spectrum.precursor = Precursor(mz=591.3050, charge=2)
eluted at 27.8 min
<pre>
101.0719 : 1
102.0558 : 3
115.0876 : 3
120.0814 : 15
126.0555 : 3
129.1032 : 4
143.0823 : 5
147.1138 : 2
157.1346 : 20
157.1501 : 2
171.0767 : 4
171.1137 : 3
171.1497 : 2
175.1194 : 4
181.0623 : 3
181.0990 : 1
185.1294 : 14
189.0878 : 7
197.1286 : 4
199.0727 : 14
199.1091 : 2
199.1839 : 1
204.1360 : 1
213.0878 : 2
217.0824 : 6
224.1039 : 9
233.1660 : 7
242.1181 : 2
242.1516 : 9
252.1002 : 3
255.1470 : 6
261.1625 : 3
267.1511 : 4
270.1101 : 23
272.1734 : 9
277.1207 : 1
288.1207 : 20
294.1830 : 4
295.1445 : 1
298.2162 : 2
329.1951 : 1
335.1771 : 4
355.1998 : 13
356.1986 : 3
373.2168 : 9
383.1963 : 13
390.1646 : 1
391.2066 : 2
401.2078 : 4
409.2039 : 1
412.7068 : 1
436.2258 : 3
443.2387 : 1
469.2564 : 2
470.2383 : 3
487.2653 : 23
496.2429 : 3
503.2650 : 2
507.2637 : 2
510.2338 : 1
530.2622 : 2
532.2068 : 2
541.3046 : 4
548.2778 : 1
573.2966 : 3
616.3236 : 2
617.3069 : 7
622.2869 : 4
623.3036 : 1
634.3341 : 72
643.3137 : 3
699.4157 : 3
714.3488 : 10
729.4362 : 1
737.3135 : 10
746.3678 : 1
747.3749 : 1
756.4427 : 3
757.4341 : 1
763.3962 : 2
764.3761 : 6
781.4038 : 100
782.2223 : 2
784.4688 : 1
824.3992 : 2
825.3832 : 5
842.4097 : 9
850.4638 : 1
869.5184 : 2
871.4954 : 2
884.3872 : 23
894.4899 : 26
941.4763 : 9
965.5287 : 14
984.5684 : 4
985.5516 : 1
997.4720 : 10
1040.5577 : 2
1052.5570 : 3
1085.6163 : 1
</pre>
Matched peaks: 175.1194 y1; 272.1734 y2; 373.2168 y3; 487.2653 y4; 634.3341 y5; 781.4038 y6; 391.2066 y6++; 894.4899 y7; 965.5287 y8; 1052.5570 y9; 217.0824 b2; 288.1207 b3; 401.2078 b4; 548.2778 b5; 255.1470 y2-NH3; 356.1986 y3-NH3; 469.2564 y4-H2O; 470.2383 y4-NH3; 616.3236 y5-H2O; 617.3069 y5-NH3; 763.3962 y6-H2O; 764.3761 y6-NH3; 199.0727 b2-H2O; 270.1101 b3-H2O; 383.1963 b4-H2O; 530.2622 b5-H2O; 102.0558 a1; 189.0878 a2; 171.1137 int. TP-CO; 181.0990 int. TP-H2O; 199.1091 int. TP; 233.1660 int. LF-CO; 261.1625 int. LF; 267.1511 int. FF-CO; 295.1445 int. FF; 510.2338 int. FFNT; 120.0814 imm(F)
Proposed peptide: ESALFFNTPR
Chance of being right: 0.99
Mods: none; Formula: C54H80N14O16; Theoretical neutral mass: 1180.5877 Da; Explained intensity: 62%; Cleavages seen: 9 of 9; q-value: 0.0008; Protein: Molybdopterin-guanine dinucleotide biosynthesis protein MobB (C3Y92_14780, A0A4P6HQI0); Position in protein: 67-76
Looks chimeric with: ALIFDDATMGK (2+), giving 147.1138 y1; 185.1294 b2; 204.1360 y2; 298.2162 b3; 335.1771 y3; 436.2258 y4; 507.2637 y5; 622.2869 y6; 737.3135 y7; 884.3872 y8; 997.4720 y9

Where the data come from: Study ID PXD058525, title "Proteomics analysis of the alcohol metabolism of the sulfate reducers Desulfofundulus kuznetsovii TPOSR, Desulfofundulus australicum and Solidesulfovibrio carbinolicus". Mid-exponential cells pelleted, sonicated, reduced (DTT), urea-denatured, acrylamide-alkylated, protein aggregation capture on magnetic beads, on-bead trypsin digestion, C8 cleanup; label-free nLC-MS/MS on Orbitrap Exploris 480. Proteolysis was carried out with trypsin. The peptide ions were fragmented by HCD; the mass spectrometer was Orbitrap Exploris 480.